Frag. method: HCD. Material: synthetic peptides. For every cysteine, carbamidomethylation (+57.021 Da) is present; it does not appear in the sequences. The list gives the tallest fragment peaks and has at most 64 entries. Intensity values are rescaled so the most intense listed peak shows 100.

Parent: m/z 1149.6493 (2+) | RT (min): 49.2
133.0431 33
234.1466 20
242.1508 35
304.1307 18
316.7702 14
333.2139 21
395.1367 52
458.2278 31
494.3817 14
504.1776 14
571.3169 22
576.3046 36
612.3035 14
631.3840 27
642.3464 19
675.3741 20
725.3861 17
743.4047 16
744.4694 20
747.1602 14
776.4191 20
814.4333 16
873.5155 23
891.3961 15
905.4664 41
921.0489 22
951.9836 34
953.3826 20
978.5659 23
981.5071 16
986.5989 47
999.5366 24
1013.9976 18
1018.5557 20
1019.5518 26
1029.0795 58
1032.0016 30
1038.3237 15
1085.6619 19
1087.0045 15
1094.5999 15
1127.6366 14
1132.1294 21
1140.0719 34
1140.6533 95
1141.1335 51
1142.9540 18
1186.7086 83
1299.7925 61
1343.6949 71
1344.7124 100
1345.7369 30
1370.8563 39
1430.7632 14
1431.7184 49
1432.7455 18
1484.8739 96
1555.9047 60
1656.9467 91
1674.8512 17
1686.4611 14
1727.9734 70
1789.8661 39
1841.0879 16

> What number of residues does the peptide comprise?
Residue count: 21.

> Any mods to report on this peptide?
No, none.

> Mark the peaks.
y5 at 631.3840; y6 at 744.4694; y7 at 873.5155; y8 at 986.5989; y9 at 1085.6619; y10 at 1186.7086; y11 at 1299.7925; y13 at 1484.8739; y14 at 1555.9047; y15 at 1656.9467; y16 at 1727.9734; y17 at 1841.0879; y17++ at 921.0489; y18++ at 978.5659; y19++ at 1029.0795; b2 at 242.1508; b4 at 458.2278; b5 at 571.3169; b6 at 642.3464; b7 at 743.4047; b8 at 814.4333; b7-H2O at 725.3861; b10-H2O at 981.5071; b11-H2O at 1094.5999; precursor-H2O++ at 1140.6533; precursor-NH3++ at 1141.1335

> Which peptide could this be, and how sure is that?
LQTDLATANAITVLELNEKIK
Confidence: confident, 99%
Further peaks fit a co-eluting peptide: SFCLDDQSPDLIETVNEVSK/2 at m/z 1148.54, with y2 at 234.1466; y3 at 333.2139; y5 at 576.3046; y6 at 675.3741; y7 at 776.4191; y8 at 905.4664